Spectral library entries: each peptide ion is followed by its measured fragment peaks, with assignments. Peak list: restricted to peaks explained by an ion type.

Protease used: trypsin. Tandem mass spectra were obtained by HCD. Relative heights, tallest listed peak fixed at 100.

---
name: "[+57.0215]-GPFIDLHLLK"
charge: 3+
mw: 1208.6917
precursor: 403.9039
mz_array: [84.081, 86.097, 87.056, 110.071, 120.081, 129.102, 130.086, 147.113, 184.108, 201.123, 212.102, 217.133, 223.155, 229.118, 233.164, 245.128, 251.150, 255.673, 260.197, 261.159, 312.215, 364.234, 365.890, 366.177, 369.728, 373.280, 376.187, 426.270, 473.238, 479.260, 499.805, 510.340, 548.331, 587.282, 623.422, 738.450, 851.531]
intensity_array: [33, 100, 27, 41, 94, 25, 23, 31, 8, 5, 6, 18, 8, 4, 49, 9, 26, 16, 14, 8, 35, 13, 26, 30, 11, 16, 9, 20, 10, 23, 42, 17, 10, 5, 12, 52, 12]
ann: ["imm(K-NH3)", "imm(L/I)", "a1", "imm(H)", "imm(F)", "y1-H2O", "y1-NH3", "y1", "a2", "int(ID-CO)", "b2", "int(PF-CO)", "int(LH-CO)", "int(ID)", "int(FI-CO)", "int(PF)", "int(LH)", "y4 2+", "y2", "int(FI)", "y5 2+", "int(LHL)", "y9 3+", "int(DLH)", "y6 2+", "y3", "int(FID)", "y7 2+", "int(PFID)", "int(IDLH)", "y8 2+", "y4", "y9 2+", "b5", "y5", "y6", "y7"]
Est. probability: 0.85